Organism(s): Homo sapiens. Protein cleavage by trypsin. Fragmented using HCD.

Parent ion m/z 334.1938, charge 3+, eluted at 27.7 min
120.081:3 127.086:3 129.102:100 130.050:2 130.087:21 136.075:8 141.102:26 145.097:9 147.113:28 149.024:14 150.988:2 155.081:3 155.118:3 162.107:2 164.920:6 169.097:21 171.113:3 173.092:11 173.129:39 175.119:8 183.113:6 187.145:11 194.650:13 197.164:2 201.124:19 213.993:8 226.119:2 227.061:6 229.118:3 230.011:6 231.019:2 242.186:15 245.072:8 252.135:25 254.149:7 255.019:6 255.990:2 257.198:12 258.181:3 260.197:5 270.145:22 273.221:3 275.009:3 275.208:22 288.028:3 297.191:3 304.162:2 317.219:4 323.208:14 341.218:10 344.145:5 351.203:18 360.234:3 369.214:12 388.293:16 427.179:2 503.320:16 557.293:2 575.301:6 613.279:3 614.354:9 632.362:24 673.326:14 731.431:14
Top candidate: PATVEDLKK, very high
Calculated monoisotopic mass: 999.5601 Da
Precursor mass error: -0.5 ppm
Matched intensity: 75%
Bond coverage: 7 of 8
From protein: Cytochrome P450 4V2 (CYP4V2, Q6ZWL3)
Protein positions: 369-377
Protein's organism: Homo sapiens
Precursor neutral mass: 999.560 Da
Identified fragments: 129.102 is y1-H2O+ | 130.087 is y1-NH3+ | 141.102 is a2+ | 145.097 is int AT-CO | 147.113 is y1+ | 155.081 is int AT-H2O | 169.097 is b2+ | 173.092 is int AT | 173.129 is int TV-CO | 183.113 is int TV-H2O | 194.650 is y3++ | 201.124 is int TV | 229.118 is int VE | 242.186 is int LK | 252.135 is b3-H2O+ | 257.198 is y2-H2O+ | 258.181 is y2-NH3+ | 270.145 is b3+ | 275.208 is y2+ | 341.218 is a4+ | 344.145 is int VED | 351.203 is b4-H2O+ | 369.214 is b4+ | 388.293 is y3+ | 503.320 is y4+ | 613.279 is b6+ | 614.354 is y5-H2O+ | 632.362 is y5+ | 731.431 is y6+